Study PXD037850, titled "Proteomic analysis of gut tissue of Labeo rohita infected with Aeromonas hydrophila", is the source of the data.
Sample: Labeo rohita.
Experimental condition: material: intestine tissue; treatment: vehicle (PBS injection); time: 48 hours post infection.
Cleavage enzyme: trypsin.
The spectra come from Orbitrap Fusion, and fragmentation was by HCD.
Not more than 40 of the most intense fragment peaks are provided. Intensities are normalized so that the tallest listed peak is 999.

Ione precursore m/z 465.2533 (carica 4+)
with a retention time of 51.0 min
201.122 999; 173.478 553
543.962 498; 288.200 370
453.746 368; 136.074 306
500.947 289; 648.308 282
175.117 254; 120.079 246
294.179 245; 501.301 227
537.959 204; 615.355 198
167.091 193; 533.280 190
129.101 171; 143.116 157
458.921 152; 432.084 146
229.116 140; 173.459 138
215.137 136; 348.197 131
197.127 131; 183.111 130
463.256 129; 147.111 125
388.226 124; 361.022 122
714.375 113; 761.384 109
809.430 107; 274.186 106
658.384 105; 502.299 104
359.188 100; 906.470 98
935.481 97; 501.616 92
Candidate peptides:
1. DLEIERPVPGGH[Carbamidomethyl]INVR: 70%
2. another sequence or form: 30%
Assigned peaks:
* 175.117 = y1
* 201.122 = a2
* 229.116 = b2
* 274.186 = y2
* 294.179 = internal PVP
* 348.197 = y5²⁺
* 388.226 = y3
* 453.746 = y8²⁺
* 463.256 = y12³⁺
* 500.947 = y13³⁺
* 543.962 = y14³⁺
* 809.430 = y7
* 935.481 = b8-NH3